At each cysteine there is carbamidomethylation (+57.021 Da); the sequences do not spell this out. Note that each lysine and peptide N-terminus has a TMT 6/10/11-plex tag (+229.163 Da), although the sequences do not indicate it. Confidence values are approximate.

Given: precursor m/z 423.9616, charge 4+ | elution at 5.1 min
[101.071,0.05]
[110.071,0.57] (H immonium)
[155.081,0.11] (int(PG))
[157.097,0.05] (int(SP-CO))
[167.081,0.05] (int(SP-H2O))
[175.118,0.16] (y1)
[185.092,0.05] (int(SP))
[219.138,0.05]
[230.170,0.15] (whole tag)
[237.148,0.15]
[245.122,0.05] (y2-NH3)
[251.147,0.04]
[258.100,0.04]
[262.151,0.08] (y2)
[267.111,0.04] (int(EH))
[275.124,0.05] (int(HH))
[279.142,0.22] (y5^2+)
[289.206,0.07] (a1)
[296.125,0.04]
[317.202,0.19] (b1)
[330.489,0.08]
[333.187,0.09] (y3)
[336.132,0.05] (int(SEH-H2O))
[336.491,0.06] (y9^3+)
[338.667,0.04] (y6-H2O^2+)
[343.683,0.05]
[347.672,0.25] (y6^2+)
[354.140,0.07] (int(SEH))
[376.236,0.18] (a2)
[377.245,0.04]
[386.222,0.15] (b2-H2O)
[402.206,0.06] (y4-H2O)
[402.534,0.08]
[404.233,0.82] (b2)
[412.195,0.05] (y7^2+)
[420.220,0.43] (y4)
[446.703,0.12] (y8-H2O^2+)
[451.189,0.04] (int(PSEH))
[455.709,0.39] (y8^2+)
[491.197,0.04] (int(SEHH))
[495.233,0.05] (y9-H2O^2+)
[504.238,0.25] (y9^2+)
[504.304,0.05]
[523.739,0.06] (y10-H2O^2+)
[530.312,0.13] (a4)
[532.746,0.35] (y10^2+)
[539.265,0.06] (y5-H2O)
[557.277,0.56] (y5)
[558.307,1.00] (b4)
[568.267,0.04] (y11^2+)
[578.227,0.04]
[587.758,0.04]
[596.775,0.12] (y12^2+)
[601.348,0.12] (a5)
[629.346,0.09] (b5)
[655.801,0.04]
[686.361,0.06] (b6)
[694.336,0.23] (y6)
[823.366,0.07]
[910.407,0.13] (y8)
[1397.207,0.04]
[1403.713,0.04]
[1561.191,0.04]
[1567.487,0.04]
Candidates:
* SSPGAGPSEHHSASR, 99%
Formula: C66[13C]4H110N23[15N]O25
Calculated mass: 1691.8178 Da
Precursor error: -0.3 ppm
Bonds covered: 14 of 14
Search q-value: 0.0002
Organism: Gallus gallus
Observed mass: 1691.817 Da
Stretches of unproven order: none

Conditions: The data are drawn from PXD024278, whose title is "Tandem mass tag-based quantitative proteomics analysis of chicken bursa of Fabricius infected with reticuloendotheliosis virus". organism=Gallus gallus. Experimental condition: strain: specific-pathogen-free chicken; material: bursa of Fabricius; fraction: 5. Enzyme: trypsin. Peptides were fragmented with HCD and the spectra were recorded on Q Exactive Plus.